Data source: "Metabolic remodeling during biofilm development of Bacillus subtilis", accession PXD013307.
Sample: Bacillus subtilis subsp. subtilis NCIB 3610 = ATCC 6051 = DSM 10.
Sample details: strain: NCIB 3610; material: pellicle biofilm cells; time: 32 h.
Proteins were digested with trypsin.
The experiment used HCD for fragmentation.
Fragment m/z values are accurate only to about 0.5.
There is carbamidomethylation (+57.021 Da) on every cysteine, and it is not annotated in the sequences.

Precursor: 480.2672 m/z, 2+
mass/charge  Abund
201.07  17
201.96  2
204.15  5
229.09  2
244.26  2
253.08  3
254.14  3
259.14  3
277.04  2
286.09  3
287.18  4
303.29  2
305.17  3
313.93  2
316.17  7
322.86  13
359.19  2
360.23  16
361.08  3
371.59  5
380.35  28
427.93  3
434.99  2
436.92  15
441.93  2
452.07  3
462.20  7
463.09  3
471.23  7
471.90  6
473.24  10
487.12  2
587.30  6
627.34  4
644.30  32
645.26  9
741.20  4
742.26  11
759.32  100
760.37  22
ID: SLDGNLGKR
Certainty: 99%
Alternatives: none close
Modifications: none | Elemental formula: C39H70N14O14 | Explained intensity: 81% | Bond coverage: 7 of 8 | Observed mass: 958.520 Da | Residues whose order the peaks leave open: K8-R9
Assigned peaks:
mz,ion
201.07,b2
286.09,y2-NH3
303.29,y2
316.17,b3
322.86,y6²⁺
360.23,y3
361.08,y3 isotope
380.35,y7²⁺
436.92,y8²⁺
471.23,prec-H2O²⁺
473.24,y4
487.12,b5
587.30,y5
627.34,y6-NH3
644.30,y6
645.26,y6 isotope
742.26,y7-NH3
759.32,y7
760.37,y7 isotope